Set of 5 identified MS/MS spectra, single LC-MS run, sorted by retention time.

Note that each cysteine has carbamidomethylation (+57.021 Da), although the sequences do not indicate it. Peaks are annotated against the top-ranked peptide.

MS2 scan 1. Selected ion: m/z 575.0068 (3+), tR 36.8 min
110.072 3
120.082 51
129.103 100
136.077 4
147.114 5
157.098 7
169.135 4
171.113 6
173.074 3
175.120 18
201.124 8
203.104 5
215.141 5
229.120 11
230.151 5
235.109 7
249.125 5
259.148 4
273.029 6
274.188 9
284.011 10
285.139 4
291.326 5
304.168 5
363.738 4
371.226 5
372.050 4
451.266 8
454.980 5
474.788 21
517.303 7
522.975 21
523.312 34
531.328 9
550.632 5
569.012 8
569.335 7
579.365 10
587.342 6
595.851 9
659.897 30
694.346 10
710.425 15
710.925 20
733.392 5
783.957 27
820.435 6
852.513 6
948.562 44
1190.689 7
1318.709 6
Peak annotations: y1+ = 175.120, y3+ = 451.266, y4+ = 579.365, y8+ = 948.562, y8++ = 474.788, y9++ = 531.328, y10+ = 1190.689, y10++ = 595.851, y11++ = 659.897, y12++ = 710.425, y13++ = 783.957, y13+++ = 522.975, b2+ = 157.098, b3+ = 304.168, y10-NH3++ = 587.342, a2+ = 129.103, precursor-NH3+++ = 569.335, int. TK = 230.151, int. FT = 249.125, immonium F = 120.082, immonium Y = 136.077, y13+++ isotope = 523.312, y12++ isotope = 710.925
Suggested sequence: GVFTKELPSGKKYLR - 0.99
Modifications: none
Theoretical neutral mass: 1721.9828 Da
Precursor mass error: +9.1 ppm
Observed mass: 1721.999 Da

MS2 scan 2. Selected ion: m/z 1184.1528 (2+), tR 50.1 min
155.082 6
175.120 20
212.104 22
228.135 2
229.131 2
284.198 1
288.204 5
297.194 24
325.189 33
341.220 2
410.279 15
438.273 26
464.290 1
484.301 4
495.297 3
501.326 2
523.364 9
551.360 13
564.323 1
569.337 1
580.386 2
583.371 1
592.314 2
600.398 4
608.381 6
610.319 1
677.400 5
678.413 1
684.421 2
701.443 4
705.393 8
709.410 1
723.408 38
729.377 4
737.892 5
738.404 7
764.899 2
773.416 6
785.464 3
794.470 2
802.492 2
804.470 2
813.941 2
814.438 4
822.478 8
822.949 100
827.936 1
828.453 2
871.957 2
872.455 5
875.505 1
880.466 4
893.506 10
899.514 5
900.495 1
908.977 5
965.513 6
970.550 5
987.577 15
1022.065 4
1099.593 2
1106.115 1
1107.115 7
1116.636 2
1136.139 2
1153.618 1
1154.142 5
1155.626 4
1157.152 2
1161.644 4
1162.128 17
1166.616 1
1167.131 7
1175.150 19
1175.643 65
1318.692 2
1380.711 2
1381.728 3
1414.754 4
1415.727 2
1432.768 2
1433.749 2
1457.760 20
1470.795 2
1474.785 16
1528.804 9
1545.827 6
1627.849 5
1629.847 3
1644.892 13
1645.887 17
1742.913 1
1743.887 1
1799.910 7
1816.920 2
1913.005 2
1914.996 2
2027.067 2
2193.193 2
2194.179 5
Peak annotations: y1+ = 175.120, y2+ = 288.204, y4+ = 501.326, y5+ = 600.398, y6+ = 701.443, y7+ = 802.492, y9+ = 987.577, y13+ = 1474.785, y13++ = 737.892, y14+ = 1545.827, y14++ = 773.416, y15+ = 1644.892, y15++ = 822.949, y16++ = 880.466, y17+ = 1816.920, y17++ = 908.977, y18++ = 965.513, y19++ = 1022.065, y21++ = 1107.115, b2+ = 155.082, b3+ = 212.104, b4+ = 325.189, b5+ = 438.273, b6+ = 551.360, b7+ = 608.381, b8+ = 723.408, b9+ = 822.478, b10+ = 893.506, b14+ = 1380.711, b22+ = 2193.193, y4-NH3+ = 484.301, y5-NH3+ = 583.371, y6-NH3+ = 684.421, y7-NH3+ = 785.464, y8-NH3+ = 899.514, y9-NH3+ = 970.550, y10-NH3+ = 1099.593, y13-NH3+ = 1457.760, y13-NH3++ = 729.377, y14-NH3+ = 1528.804, y14-NH3++ = 764.899, y15-NH3+ = 1627.849, y15-H2O++ = 813.941, y15-NH3++ = 814.438, y16-NH3+ = 1742.913, y16-NH3++ = 871.957, y17-NH3+ = 1799.910, y18-NH3+ = 1913.005, b8-H2O+ = 705.393, b9-H2O+ = 804.470, b10-H2O+ = 875.505, b15-H2O+ = 1433.749, a4+ = 297.194, a5+ = 410.279, a6+ = 523.364, a7+ = 580.386, precursor-H2O++ = 1175.150, precursor-NH3++ = 1175.643, int. GGL = 228.135, int. GLL = 284.198, int. GGLL = 341.220, y15+ isotope = 1645.887
Suggested sequence: PGGLLLGDVAPNFEANTTVGRIR - 0.99
Modifications: none
Theoretical neutral mass: 2366.2706 Da
Precursor mass error: +8.6 ppm
Observed mass: 2366.291 Da

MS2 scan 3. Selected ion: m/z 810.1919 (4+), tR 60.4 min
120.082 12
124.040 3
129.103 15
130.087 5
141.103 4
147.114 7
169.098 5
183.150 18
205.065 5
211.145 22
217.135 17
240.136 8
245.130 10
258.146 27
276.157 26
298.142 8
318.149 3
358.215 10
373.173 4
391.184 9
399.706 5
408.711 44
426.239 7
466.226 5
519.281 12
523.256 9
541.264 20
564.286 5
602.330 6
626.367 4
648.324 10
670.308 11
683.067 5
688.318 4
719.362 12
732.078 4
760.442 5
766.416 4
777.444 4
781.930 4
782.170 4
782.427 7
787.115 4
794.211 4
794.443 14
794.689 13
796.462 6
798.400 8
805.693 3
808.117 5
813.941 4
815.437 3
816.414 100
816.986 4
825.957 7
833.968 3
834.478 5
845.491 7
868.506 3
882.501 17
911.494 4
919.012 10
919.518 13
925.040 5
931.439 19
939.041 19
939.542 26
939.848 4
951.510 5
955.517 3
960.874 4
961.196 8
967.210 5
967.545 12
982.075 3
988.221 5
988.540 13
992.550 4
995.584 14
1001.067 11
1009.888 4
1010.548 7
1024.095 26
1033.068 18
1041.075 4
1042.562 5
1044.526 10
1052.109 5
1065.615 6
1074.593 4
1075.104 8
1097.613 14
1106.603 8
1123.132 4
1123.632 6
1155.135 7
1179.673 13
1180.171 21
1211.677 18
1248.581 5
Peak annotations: y1+ = 147.114, y2+ = 276.157, y3+ = 391.184, y4+ = 519.281, y5+ = 648.324, y6+ = 719.362, y7+ = 816.414, y7++ = 408.711, y8+ = 931.439, y8++ = 466.226, y9+ = 1044.526, y11+ = 1248.581, b2+ = 211.145, b3+ = 358.215, b7+ = 796.462, b8+ = 911.494, b14++ = 825.957, b15++ = 882.501, b16++ = 939.041, b16+++ = 626.367, b17++ = 995.584, b18++ = 1024.095, b18+++ = 683.067, b19++ = 1097.613, b19+++ = 732.078, b21++ = 1211.677, b21+++ = 808.117, y1-H2O+ = 129.103, y1-NH3+ = 130.087, y2-H2O+ = 258.146, y3-H2O+ = 373.173, y7-H2O+ = 798.400, y7-H2O++ = 399.706, y20-H2O++ = 1155.135, b13-NH3++ = 781.930, a2+ = 183.150, precursor-H2O++++ = 805.693, int. PA-CO = 141.103, int. PA = 169.098, int. GM[Oxidation] = 205.065, int. PF-CO = 217.135, int. PF = 245.130, int. PAE = 298.142, int. LGM[Oxidation] = 318.149, int. PAEK = 426.239, int. PAEKD = 541.264, int. PAEKDE = 670.308, immonium F = 120.082, b13-NH3++ isotope = 782.427, b16++ isotope = 939.542
Suggested sequence: LPFPIIDDRNRELAILLGM[Oxidation]LDPAEKDEK - 0.99
Modifications: oxidation on M19
Theoretical neutral mass: 3236.7115 Da
Precursor mass error: +8.3 ppm
Observed mass: 3236.738 Da

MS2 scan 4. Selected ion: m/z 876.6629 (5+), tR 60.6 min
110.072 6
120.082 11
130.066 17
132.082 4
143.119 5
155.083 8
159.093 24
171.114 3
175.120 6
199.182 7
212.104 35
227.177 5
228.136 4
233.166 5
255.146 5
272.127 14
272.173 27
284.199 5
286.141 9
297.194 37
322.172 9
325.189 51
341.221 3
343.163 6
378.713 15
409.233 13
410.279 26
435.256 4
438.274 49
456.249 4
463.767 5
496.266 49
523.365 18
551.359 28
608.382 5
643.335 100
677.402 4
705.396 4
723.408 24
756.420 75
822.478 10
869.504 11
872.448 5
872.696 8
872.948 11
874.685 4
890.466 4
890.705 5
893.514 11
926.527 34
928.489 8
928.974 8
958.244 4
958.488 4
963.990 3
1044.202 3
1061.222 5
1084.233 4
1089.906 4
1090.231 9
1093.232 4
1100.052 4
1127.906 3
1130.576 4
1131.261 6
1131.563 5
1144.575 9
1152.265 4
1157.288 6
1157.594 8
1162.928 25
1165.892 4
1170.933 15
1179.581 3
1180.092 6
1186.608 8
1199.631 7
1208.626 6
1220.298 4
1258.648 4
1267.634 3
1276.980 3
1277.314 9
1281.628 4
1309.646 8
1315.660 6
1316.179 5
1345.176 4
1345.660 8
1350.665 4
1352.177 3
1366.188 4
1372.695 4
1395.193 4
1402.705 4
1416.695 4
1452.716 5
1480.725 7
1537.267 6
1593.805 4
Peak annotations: y1+ = 175.120, y2+ = 272.173, y3+ = 409.233, y4+ = 496.266, y5+ = 643.335, y5++ = 322.172, y6+ = 756.420, y6++ = 378.713, y7+ = 869.504, y7++ = 435.256, y8+ = 926.527, y8++ = 463.767, y10+ = 1199.631, y29+++ = 1130.576, y30+++ = 1162.928, y31+++ = 1186.608, y34+++ = 1276.980, b2+ = 155.083, b3+ = 212.104, b4+ = 325.189, b5+ = 438.274, b6+ = 551.359, b7+ = 608.382, b8+ = 723.408, b9+ = 822.478, b10+ = 893.514, b31+++ = 1089.906, b33+++ = 1170.933, b34+++ = 1208.626, y2-NH3+ = 255.146, b8-H2O+ = 705.396, a4+ = 297.194, a5+ = 410.279, a6+ = 523.365, int. GL-CO = 143.119, int. GL = 171.114, int. LL-CO = 199.182, int. LL = 227.177, int. GGL = 228.136, int. GDV = 272.127, int. GLL = 284.199, int. LGD = 286.141, int. GGLL = 341.221, int. GDVA = 343.163, immonium H = 110.072, immonium F = 120.082, immonium W = 159.093, b31+++ isotope = 1090.231, y34+++ isotope = 1277.314
Suggested sequence: PGGLLLGDVAPNFEANTTVGRIRFHDFLGDSWGILFSHPR - 0.99
Modifications: none
Theoretical neutral mass: 4378.2400 Da
Precursor mass error: +8.7 ppm
Observed mass: 4378.278 Da

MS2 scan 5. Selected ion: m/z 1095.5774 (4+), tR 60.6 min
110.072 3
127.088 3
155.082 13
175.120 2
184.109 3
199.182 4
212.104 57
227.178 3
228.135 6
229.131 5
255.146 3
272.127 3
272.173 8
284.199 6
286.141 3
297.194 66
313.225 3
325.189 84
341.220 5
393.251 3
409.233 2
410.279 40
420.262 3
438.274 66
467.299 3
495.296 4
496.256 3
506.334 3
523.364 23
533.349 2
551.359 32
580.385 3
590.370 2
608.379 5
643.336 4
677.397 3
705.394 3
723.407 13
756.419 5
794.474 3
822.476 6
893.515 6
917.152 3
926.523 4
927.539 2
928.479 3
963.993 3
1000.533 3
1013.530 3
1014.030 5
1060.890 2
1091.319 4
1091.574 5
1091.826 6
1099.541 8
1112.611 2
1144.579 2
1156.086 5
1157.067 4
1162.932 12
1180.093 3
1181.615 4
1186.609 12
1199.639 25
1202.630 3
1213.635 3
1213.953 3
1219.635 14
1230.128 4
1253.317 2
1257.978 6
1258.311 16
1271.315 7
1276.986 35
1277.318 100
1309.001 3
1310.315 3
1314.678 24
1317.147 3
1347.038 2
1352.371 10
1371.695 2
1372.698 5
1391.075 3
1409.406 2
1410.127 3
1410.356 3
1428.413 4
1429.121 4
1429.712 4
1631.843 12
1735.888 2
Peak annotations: y1+ = 175.120, y2+ = 272.173, y3+ = 409.233, y5+ = 643.336, y6+ = 756.419, y8+ = 926.523, y9+ = 1112.611, y10+ = 1199.639, y11+ = 1314.678, y12+ = 1371.695, y14+ = 1631.843, y26+++ = 1000.533, y30+++ = 1162.932, y31+++ = 1186.609, y32+++ = 1219.635, y33+++ = 1257.978, y34+++ = 1276.986, y36+++ = 1352.371, b2+ = 155.082, b3+ = 212.104, b4+ = 325.189, b5+ = 438.274, b6+ = 551.359, b7+ = 608.379, b8+ = 723.407, b9+ = 822.476, b10+ = 893.515, b30+++ = 1060.890, y2-NH3+ = 255.146, b5-H2O+ = 420.262, b6-H2O+ = 533.349, b7-H2O+ = 590.370, b8-H2O+ = 705.394, a2+ = 127.088, a3+ = 184.109, a4+ = 297.194, a5+ = 410.279, a6+ = 523.364, a7+ = 580.385, precursor-NH3++++ = 1091.319, int. LL-CO = 199.182, int. LL = 227.178, int. GGL = 228.135, int. GDV = 272.127, int. GLL = 284.199, int. LGD = 286.141, int. GGLL = 341.220, immonium H = 110.072, precursor-NH3++++ isotope = 1091.574, precursor-NH3++++ 2nd isotope = 1091.826, y33+++ isotope = 1258.311, y34+++ isotope = 1277.318
Suggested sequence: PGGLLLGDVAPNFEANTTVGRIRFHDFLGDSWGILFSHPR - 0.99
Modifications: none
Theoretical neutral mass: 4378.2400 Da
Precursor mass error: +9.2 ppm
Observed mass: 4378.280 Da

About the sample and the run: The sample derives from Homo sapiens. The digestion used trypsin. Acquired with HCD fragmentation.